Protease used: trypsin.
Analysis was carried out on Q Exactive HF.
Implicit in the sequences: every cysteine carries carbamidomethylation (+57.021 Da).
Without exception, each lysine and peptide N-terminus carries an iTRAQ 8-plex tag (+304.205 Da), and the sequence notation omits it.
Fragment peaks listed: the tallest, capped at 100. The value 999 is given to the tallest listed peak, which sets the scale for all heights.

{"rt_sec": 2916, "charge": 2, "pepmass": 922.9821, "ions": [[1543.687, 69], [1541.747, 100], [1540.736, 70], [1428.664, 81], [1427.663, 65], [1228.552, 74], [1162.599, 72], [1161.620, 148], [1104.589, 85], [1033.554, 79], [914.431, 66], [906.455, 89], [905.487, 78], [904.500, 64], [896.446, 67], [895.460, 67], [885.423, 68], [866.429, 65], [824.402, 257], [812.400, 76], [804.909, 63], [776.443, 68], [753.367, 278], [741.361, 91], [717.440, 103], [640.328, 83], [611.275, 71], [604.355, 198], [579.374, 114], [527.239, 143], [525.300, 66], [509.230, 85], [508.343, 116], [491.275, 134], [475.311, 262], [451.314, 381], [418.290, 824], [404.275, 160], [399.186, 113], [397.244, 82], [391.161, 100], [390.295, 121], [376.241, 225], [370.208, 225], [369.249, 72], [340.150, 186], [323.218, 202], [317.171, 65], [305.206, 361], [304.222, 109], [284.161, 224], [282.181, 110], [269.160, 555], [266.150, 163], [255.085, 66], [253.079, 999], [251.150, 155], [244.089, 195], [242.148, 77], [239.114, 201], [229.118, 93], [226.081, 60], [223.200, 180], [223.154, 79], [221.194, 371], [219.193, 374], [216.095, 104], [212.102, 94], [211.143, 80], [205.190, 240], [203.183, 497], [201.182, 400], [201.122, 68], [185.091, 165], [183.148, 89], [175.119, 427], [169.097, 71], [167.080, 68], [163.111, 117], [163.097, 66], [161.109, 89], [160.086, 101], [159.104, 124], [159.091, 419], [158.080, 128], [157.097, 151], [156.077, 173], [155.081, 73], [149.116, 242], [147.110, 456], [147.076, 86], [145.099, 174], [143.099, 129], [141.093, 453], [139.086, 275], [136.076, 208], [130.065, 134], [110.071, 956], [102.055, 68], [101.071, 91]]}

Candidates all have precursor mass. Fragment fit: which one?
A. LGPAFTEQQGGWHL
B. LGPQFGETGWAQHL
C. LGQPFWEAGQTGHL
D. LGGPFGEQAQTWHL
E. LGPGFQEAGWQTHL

Which one? E, LGPGFQEAGWQTHL.

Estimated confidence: 99%
Labelled peaks: 101.07 Q immonium | 102.06 E immonium | 110.07 H immonium | 159.09 W immonium | 212.10 internal-GPG | 251.15 y2-H2O | 269.16 y2 | 370.21 y3 | 390.30 a1 | 418.29 b1 | 475.31 b2 | 741.36 y6 | 776.44 b5 | 812.40 y7 | 904.50 b6 | 1033.55 b7 | 1104.59 b8 | 1161.62 b9 | 1427.66 y13 | 1428.66 y13 13C